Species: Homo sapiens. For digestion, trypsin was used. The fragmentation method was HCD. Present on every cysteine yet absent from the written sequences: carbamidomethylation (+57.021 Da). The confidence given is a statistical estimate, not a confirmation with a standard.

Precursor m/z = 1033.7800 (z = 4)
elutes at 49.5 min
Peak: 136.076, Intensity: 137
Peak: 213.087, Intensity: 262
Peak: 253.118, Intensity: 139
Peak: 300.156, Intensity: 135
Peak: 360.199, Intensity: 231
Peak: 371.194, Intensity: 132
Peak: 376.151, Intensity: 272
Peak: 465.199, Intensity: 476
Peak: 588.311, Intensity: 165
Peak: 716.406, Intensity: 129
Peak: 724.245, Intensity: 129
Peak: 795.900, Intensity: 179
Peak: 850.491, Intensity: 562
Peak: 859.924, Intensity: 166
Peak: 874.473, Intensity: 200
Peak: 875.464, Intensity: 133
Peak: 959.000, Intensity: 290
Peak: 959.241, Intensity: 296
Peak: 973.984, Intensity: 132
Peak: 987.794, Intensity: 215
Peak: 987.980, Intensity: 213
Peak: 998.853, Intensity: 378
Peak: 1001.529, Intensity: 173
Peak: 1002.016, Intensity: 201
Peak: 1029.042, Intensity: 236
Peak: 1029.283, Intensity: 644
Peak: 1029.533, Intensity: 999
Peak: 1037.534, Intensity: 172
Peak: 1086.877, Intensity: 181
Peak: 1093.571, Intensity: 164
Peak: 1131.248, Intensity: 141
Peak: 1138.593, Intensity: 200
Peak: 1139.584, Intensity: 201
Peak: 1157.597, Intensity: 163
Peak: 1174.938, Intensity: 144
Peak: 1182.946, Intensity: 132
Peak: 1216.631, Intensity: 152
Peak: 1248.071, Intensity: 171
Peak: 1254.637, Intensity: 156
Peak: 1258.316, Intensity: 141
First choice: LADALQELRAQHEDQVEQ[Deamidated]YKKELEKTYSAKLDNAR
P(correct): 0.65
Not ruled out: LADALQELRAQHEDQVEQYKKELEKTYSAKLDNAR as its M+1 isotope, 0.20
Protein match: Prelamin-A/C (LMNA, P02545) | Location: 241-275
Fragment assignments for the leading candidate: 136.076 [Y immonium]; 300.156 [b3]; 360.199 [y3]; 371.194 [b4]; 588.311 [y5]; 716.406 [y6]; 795.900 [b14^2]; 859.924 [b15^2]; 874.473 [y8]; 973.984 [b17^2]; 998.853 [b25^3]; 1029.042 [y17^2]; 1029.283 [prec-H2O^4]; 1029.533 [prec-NH3^4]; 1037.534 [y9]; 1086.877 [b27^3]; 1093.571 [y18^2]; 1131.248 [y28^3]; 1138.593 [y10]; 1139.584 [b29^3]; 1254.637 [y31^3]; 1258.316 [b32^3]